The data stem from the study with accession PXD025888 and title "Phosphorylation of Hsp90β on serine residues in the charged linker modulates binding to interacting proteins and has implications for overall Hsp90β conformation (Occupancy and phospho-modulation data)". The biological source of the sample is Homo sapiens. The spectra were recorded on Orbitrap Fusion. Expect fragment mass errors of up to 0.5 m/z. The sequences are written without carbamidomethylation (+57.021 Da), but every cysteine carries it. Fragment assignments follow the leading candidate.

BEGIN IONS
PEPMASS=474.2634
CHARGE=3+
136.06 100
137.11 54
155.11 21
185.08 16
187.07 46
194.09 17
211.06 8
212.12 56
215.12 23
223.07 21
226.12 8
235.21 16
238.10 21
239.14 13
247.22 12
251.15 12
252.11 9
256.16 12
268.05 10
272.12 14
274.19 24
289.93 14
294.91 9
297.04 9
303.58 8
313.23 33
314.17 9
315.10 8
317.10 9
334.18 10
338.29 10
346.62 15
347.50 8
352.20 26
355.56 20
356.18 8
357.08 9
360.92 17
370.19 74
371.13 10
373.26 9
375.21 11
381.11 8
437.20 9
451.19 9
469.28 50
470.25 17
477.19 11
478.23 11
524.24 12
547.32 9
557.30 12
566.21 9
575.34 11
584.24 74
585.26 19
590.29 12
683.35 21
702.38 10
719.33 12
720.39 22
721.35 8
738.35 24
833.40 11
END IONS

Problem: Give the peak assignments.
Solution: {"136.06": "immonium Y", "584.24": "y6", "370.19": "y4", "212.12": "y2", "469.28": "y5", "313.23": "y3", "352.20": "y4-H2O", "274.19": "b2", "738.35": "b6", "720.39": "b6-H2O", "155.11": "y1", "683.35": "y7", "585.26": "y6 M+1", "194.09": "y2-H2O", "557.30": "b5-H2O", "524.24": "y10++", "256.16": "b2-H2O", "477.19": "b8++", "575.34": "b5", "375.21": "b3", "371.13": "y4 M+1", "547.32": "a5", "721.35": "b6-H2O M+1"}

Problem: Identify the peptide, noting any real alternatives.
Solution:
  K[+8.0142]HTLSYVDVGTGK[+8.0142] | secure

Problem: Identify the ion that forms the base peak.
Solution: The ion immonium Y accounts for m/z 136.06: the immonium ion of tyrosine.

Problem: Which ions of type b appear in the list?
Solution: b2, b3, b5, b6 and b8.